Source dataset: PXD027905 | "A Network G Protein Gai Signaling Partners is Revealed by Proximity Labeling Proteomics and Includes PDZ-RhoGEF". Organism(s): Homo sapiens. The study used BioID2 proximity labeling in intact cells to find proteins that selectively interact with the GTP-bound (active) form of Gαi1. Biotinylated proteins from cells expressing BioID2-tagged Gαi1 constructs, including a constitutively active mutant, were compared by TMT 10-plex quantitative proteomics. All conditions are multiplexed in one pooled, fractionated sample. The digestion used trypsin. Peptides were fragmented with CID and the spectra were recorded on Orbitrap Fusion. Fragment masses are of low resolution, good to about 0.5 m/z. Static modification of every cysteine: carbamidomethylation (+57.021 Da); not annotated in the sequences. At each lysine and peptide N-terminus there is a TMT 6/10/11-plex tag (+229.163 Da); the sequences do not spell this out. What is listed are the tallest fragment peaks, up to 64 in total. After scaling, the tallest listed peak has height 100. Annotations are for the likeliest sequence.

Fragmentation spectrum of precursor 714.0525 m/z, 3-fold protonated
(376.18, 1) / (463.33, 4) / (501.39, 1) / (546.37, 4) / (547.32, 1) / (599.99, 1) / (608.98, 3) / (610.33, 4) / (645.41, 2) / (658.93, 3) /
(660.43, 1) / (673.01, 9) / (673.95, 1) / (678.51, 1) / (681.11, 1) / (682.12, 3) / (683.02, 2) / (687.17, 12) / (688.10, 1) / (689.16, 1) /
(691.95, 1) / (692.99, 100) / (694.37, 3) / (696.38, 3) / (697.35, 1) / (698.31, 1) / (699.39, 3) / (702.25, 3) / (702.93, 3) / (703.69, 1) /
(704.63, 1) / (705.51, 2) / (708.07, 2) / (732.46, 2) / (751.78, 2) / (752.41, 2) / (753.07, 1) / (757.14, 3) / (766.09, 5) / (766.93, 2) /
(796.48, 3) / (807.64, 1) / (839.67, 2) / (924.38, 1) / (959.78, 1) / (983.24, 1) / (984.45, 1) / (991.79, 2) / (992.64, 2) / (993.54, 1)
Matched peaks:
m/z 463.33: y2
m/z 608.98: b9²⁺
m/z 610.33: y3
m/z 645.41: a4
m/z 673.01: b10²⁺
m/z 766.09: b12²⁺
m/z 796.48: y5
m/z 839.67: b13²⁺
Assignment: REGTQLSSQQSVM[Oxidation]SK, 90%
Modified residues: oxidation on M13
Chemical formula: C82[13C]8H156N24[15N]2O31S
Precursor mass error: -0.1 ppm
Protein: Protein mono-ADP-ribosyltransferase PARP14 (PARP14, Q460N5)
Protein positions: 1386-1400
Neutral mass: 2139.136 Da
Order not fixed by the main ion series: R1-Q9, S11-V12, S14-K15